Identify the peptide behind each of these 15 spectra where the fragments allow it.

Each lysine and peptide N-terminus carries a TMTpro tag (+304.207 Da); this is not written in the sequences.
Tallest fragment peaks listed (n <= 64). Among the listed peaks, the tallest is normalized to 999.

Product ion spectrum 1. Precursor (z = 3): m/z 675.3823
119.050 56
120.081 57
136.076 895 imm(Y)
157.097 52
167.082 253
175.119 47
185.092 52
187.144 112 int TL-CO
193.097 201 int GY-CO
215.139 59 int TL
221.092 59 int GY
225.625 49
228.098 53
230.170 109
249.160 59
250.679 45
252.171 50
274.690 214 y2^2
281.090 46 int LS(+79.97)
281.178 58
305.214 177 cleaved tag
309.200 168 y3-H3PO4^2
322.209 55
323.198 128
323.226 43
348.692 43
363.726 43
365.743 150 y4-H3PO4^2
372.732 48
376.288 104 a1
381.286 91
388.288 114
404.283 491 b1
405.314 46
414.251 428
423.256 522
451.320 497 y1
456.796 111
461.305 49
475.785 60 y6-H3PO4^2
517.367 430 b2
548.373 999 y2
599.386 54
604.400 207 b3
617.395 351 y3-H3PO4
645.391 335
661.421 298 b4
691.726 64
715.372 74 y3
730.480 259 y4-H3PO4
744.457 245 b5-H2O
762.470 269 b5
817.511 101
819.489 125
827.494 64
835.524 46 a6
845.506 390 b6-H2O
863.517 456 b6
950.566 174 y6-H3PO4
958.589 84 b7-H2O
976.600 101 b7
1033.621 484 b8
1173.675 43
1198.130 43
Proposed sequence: VISGTTLGYLS(+79.97)PK (firm, 99%)
Theoretical neutral mass: 2023.1252 Da | Precursor error: -0.1 ppm | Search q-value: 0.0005

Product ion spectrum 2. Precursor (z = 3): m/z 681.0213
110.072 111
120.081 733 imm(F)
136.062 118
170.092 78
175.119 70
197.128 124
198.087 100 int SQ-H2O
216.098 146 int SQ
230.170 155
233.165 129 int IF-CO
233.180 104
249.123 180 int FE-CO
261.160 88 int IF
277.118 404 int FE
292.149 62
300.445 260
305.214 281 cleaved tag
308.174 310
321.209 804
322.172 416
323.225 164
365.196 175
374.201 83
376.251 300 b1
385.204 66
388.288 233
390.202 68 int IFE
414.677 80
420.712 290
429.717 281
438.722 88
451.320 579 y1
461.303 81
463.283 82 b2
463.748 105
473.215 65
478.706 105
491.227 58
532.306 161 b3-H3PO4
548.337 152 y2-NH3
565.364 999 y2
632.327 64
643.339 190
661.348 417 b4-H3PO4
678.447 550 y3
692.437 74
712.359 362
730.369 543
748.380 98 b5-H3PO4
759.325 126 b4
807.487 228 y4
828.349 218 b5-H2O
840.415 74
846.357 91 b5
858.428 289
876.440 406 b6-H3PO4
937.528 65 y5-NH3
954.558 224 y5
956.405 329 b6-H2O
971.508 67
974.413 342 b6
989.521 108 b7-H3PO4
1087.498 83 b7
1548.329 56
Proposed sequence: ASS(+79.97)ESQIFELNK (good, 95%)
Theoretical neutral mass: 2040.0426 Da | Precursor error: -0.3 ppm | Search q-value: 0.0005

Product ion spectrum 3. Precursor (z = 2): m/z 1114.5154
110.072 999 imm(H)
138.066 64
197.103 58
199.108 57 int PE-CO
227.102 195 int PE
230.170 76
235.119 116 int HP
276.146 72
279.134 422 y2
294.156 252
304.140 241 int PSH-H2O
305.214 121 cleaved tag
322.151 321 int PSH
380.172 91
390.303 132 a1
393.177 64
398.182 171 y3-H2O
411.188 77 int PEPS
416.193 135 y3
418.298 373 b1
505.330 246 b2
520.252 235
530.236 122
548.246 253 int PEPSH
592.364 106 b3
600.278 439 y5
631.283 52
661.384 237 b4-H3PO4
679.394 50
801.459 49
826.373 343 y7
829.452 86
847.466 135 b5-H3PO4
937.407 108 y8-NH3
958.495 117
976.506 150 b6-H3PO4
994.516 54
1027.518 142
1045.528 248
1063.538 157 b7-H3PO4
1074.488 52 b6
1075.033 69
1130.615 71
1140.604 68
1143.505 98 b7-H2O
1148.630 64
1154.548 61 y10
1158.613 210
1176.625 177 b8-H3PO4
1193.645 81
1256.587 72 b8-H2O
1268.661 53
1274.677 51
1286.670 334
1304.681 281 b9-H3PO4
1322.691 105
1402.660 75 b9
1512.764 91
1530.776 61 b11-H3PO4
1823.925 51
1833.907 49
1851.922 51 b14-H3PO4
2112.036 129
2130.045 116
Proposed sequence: LSSS(+79.97)WESLQPEPSHPY (good, 95%)
Theoretical neutral mass: 2227.0159 Da | Precursor error: +0.1 ppm | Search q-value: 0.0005

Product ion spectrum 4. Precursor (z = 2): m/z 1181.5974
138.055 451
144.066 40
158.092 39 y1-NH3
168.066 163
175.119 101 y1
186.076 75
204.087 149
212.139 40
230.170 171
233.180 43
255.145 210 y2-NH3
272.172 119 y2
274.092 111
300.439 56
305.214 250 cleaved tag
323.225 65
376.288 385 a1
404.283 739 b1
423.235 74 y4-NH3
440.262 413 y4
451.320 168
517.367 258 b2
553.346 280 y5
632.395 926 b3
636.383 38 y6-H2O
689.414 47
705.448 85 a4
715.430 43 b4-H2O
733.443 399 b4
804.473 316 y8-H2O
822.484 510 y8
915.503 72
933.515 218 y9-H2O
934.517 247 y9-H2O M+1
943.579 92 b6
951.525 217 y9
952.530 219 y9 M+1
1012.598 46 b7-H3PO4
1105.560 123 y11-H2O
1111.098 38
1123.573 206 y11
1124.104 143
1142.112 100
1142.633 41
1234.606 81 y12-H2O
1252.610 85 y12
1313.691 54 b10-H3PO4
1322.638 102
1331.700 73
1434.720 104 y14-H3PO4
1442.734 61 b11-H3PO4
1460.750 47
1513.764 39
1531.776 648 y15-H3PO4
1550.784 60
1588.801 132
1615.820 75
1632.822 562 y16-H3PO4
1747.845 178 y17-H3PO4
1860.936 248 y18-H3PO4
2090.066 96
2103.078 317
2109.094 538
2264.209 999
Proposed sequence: VLDTPLS(+79.97)EGDEPATLPAPR (firm, 99%)
Theoretical neutral mass: 2361.1790 Da | Precursor error: +0.5 ppm | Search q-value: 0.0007

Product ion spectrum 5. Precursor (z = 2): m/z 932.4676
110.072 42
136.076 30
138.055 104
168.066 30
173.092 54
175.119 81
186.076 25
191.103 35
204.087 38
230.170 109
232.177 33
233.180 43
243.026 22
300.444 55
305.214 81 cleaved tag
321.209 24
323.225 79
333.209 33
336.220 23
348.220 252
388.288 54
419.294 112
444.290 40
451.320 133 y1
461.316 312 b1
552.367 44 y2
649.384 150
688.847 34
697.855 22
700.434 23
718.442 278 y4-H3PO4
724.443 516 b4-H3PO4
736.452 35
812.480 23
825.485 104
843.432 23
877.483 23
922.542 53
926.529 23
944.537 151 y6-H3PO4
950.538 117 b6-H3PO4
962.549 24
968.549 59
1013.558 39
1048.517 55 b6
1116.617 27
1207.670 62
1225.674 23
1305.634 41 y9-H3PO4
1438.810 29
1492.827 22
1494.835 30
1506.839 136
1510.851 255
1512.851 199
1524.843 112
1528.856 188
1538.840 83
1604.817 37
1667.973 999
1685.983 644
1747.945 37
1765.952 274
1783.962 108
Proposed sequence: RPPS(+79.97)PEPS(+79.97)TK (firm, 98%)
Theoretical neutral mass: 1862.9190 Da | Precursor error: +0.9 ppm | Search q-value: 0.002

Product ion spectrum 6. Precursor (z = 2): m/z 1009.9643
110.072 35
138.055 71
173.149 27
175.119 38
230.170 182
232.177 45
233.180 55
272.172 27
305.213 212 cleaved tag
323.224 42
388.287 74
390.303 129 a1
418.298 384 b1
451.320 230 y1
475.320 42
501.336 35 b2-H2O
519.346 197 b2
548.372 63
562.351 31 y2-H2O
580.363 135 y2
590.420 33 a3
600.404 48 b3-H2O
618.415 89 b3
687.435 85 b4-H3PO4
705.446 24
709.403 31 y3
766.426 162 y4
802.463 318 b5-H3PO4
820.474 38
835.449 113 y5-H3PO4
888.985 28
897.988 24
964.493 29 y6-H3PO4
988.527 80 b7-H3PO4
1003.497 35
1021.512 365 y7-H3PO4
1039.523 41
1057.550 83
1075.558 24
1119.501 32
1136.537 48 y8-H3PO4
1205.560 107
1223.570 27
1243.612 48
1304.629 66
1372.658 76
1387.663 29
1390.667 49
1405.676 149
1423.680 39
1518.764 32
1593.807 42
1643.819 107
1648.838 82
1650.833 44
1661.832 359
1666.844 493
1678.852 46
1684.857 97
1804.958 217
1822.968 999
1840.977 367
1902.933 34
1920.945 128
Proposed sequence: LTVS(+79.97)DGES(+79.97)GEEK (firm, 98%)
Theoretical neutral mass: 2017.9143 Da | Precursor error: -0.1 ppm | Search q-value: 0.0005

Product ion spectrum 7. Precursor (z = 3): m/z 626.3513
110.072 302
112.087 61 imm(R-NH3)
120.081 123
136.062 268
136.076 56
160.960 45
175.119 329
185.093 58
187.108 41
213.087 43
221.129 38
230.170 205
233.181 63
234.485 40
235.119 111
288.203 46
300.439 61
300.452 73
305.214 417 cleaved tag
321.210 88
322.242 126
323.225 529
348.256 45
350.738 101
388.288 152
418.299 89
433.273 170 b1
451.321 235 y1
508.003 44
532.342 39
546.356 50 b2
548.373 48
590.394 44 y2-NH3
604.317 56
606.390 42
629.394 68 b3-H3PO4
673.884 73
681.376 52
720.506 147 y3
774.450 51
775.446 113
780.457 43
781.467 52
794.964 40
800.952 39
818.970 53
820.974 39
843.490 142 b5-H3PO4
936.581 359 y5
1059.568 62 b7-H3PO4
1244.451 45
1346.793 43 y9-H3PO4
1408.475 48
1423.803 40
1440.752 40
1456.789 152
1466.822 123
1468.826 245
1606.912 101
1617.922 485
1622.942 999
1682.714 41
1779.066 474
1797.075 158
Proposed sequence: QIT(+79.97)VDSEIRK (firm, 99%)
Theoretical neutral mass: 1876.0316 Da | Precursor error: +0.2 ppm | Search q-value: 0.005

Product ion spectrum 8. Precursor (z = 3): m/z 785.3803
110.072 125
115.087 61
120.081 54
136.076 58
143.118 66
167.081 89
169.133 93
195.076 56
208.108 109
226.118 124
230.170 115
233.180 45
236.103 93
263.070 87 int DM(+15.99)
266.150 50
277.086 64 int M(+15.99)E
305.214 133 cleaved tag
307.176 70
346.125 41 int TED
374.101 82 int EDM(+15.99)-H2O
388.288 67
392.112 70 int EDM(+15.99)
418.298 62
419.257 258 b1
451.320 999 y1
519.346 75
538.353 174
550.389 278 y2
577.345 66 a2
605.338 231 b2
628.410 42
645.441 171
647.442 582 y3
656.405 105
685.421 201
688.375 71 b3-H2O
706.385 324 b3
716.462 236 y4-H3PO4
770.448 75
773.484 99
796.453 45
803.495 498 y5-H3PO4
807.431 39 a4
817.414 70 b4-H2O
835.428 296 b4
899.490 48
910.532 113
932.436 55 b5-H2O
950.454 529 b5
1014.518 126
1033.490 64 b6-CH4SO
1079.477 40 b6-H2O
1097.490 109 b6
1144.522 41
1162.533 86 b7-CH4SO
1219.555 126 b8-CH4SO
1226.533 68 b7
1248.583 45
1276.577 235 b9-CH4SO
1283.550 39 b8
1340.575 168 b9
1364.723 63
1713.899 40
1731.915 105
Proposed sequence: NWTEDM(+15.99)EGGISS(+79.97)PVK (good, 95%)
Theoretical neutral mass: 2353.1158 Da | Precursor error: +1.4 ppm

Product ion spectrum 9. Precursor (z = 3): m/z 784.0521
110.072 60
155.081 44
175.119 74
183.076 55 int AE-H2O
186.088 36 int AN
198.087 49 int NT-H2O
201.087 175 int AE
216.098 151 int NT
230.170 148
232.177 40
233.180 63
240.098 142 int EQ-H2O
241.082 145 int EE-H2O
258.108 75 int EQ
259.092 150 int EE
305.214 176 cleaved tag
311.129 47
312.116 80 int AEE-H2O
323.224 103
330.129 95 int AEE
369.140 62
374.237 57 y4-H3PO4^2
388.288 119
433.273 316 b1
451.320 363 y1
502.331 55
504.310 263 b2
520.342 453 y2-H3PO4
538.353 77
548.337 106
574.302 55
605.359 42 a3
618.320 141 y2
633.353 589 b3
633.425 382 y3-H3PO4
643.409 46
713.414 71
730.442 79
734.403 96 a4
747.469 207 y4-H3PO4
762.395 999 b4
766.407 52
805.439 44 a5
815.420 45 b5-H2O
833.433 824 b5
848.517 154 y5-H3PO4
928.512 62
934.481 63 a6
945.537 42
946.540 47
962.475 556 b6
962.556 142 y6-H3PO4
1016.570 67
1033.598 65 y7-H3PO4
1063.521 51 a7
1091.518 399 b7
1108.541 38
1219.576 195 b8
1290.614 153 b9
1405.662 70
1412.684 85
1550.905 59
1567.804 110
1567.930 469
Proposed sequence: QAEEAEEQANTNLS(+79.97)K (firm, 99%)
Theoretical neutral mass: 2349.1346 Da | Precursor error: -0.1 ppm

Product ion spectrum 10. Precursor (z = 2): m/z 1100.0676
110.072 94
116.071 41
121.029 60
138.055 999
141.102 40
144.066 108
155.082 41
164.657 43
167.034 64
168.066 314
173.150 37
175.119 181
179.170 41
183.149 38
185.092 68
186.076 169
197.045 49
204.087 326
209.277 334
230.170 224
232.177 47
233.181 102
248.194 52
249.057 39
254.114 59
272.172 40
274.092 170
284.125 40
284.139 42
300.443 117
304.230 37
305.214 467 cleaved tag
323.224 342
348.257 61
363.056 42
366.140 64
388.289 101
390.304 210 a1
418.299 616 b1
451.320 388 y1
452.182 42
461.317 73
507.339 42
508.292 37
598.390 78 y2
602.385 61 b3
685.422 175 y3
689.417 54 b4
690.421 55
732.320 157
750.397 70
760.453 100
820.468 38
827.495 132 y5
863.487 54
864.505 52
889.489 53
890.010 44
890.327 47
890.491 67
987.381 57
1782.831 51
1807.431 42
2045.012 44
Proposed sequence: LPSSPVY(+79.97)EDAASFK (tentative, 55%); LPSS(+79.97)PVYEDAASFK (tentative, 40%)

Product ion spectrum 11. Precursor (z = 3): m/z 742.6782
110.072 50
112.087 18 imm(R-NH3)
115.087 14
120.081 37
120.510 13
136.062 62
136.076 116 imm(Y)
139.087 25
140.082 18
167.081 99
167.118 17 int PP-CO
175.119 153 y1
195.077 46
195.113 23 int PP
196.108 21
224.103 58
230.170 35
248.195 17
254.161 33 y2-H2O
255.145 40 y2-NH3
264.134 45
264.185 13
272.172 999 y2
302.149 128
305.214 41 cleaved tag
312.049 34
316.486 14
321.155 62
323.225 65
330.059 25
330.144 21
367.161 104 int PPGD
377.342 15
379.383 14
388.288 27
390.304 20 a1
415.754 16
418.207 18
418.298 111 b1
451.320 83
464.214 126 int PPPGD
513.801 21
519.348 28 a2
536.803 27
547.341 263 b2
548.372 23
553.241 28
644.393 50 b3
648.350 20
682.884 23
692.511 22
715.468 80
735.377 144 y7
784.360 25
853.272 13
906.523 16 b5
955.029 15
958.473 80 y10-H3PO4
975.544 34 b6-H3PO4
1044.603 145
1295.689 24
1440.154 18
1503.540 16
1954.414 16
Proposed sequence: LEPVYS(+79.97)PPGS(+79.97)PPPGDPR (firm, 99%)
Theoretical neutral mass: 2225.0132 Da | Precursor error: -0.2 ppm | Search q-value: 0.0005

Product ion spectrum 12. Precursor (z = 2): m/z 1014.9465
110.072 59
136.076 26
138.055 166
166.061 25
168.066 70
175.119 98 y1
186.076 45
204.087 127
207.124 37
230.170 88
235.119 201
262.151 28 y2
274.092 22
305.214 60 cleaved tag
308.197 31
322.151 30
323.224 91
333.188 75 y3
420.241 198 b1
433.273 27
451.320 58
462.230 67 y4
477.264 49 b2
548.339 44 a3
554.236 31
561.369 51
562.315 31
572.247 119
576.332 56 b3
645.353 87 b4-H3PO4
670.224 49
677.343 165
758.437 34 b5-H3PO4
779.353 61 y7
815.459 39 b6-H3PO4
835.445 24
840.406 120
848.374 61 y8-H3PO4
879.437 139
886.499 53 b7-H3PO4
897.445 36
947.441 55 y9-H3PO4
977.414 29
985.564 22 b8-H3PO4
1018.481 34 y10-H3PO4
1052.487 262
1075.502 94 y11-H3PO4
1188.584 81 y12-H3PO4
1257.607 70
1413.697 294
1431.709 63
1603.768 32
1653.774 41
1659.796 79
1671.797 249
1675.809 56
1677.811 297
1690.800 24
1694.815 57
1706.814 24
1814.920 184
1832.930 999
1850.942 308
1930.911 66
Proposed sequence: DGVS(+79.97)LGAVS(+79.97)STEEASR (good, 90%)
Theoretical neutral mass: 2027.8775 Da | Precursor error: +0.5 ppm

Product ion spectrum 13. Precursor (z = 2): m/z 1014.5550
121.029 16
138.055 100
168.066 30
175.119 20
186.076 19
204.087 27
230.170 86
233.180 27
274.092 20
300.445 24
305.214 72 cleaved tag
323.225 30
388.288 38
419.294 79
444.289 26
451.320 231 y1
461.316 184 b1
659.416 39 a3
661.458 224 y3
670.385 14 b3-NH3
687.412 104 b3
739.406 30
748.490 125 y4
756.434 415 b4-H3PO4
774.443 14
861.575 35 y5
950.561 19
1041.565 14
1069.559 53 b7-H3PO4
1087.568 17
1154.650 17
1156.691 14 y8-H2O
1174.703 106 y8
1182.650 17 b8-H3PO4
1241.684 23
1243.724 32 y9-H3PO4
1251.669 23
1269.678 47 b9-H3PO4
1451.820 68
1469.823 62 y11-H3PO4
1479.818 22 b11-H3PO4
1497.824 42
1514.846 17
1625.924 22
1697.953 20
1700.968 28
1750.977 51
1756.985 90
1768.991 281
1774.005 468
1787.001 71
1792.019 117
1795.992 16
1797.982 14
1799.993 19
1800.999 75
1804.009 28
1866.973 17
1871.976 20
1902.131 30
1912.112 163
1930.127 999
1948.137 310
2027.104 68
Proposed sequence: RPES(+79.97)PSEISPIK (good, 90%); RPESPS(+79.97)EISPIK (speculative, 10%)
Theoretical neutral mass: 2027.0950 Da | Precursor error: +0.2 ppm | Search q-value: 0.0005

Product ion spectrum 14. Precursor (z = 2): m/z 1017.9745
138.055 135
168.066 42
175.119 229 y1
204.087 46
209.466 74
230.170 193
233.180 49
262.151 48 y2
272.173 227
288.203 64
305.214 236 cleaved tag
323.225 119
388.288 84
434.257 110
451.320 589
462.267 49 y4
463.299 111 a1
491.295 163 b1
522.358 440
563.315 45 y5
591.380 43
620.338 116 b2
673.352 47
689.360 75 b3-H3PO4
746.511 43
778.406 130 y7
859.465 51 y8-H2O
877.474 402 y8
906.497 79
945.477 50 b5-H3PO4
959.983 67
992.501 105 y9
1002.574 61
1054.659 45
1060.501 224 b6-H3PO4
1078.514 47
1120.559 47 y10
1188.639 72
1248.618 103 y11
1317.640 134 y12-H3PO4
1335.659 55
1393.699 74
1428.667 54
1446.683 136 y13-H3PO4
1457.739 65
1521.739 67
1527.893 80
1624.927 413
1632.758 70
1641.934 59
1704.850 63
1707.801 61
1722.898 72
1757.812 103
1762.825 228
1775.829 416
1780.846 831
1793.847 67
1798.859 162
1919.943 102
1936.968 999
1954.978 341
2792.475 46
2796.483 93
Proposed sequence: WES(+79.97)QQDVSQTTVSR (firm, 99%)
Theoretical neutral mass: 2033.9380 Da | Precursor error: -1.7 ppm | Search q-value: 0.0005

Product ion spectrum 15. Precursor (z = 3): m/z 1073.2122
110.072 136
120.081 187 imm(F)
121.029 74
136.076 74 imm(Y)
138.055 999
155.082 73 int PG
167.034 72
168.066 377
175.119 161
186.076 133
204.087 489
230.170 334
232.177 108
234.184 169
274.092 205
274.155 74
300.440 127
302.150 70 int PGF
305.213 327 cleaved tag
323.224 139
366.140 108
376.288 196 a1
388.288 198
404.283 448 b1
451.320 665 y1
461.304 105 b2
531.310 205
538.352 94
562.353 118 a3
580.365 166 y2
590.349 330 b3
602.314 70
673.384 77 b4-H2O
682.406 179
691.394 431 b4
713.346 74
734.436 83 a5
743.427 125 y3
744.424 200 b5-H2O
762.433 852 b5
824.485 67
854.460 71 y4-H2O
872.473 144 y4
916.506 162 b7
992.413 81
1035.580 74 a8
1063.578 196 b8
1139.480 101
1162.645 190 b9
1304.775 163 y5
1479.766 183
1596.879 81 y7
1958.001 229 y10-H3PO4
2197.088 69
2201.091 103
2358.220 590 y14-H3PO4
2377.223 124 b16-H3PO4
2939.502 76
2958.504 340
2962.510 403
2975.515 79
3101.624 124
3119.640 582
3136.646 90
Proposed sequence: VGETAPGFVYS(+79.97)EYEKEYEK (firm, 98%)
Theoretical neutral mass: 3216.6090 Da | Precursor error: +1.8 ppm | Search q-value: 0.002

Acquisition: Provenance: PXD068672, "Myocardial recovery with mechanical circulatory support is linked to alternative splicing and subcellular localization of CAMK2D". Species: Homo sapiens. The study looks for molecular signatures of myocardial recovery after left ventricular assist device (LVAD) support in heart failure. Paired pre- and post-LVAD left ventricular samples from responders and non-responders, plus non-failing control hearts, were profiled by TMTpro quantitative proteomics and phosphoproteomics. The proteins were cleaved with trypsin. The data come from Q Exactive HF-X. Where isotope peaks gave a fragment's charge, it was converted to its singly charged m/z.